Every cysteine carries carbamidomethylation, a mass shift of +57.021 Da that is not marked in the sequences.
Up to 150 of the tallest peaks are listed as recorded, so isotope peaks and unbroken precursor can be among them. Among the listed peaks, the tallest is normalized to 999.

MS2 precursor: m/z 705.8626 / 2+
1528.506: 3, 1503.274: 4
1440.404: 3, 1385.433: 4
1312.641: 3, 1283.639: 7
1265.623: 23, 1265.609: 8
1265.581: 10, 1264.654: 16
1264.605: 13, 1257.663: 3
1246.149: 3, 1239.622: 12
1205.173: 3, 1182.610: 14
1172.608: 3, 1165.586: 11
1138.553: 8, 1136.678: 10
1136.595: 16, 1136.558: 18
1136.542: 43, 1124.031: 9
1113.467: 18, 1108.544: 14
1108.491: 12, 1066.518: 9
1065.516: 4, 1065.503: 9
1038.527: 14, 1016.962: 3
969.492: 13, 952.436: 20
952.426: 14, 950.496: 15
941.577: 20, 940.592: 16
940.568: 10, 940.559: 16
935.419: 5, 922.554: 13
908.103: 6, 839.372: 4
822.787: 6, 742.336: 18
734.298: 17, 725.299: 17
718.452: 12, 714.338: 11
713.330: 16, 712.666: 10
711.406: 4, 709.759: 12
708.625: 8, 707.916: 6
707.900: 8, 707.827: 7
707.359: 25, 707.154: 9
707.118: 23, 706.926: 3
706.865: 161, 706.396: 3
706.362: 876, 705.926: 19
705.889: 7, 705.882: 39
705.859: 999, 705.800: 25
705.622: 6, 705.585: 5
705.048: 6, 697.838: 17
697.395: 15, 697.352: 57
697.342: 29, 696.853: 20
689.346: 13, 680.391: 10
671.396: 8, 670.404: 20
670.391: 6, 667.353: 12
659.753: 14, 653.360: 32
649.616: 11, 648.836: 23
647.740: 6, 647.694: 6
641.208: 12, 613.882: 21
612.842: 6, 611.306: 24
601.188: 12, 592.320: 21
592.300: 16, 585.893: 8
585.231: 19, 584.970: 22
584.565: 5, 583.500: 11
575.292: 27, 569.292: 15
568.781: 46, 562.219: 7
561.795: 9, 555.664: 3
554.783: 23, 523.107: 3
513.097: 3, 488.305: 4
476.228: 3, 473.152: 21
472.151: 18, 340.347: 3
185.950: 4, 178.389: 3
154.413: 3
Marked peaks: y_6 (670.391); y_9 (1182.610); b_3 (472.151); b_4 (585.231); b_7 (952.426); b_8 (1065.516); b_9 (1136.542); b_9++ (568.781); b_10 (1264.605); y_6-NH3 (653.360); y_8-NH3 (922.554); y_9-NH3 (1165.586); b_7-NH3 (935.419); prec-H2O++ (696.853); prec-NH3++ (697.352); prec++ (705.859); b_10 isotope (1265.609)
Interpretation: DLY[Phospho]IRPNIAQK (99%)
Modifications: phosphorylation on Y3; Theoretical neutral mass: 1409.7068 Da; Cleavages seen: 8 of 10; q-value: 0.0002; Taxon: Homo sapiens; Measured neutral mass: 1409.711 Da; Order taken from the database: D1-L2, P6-N7

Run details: Biological source: Homo sapiens. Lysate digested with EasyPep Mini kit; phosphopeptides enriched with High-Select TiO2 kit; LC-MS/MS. Sample conditions: strain: HEK293T; material: cell lysate; extract: TiO2 phosphopeptide enrichment. Protein cleavage by trypsin.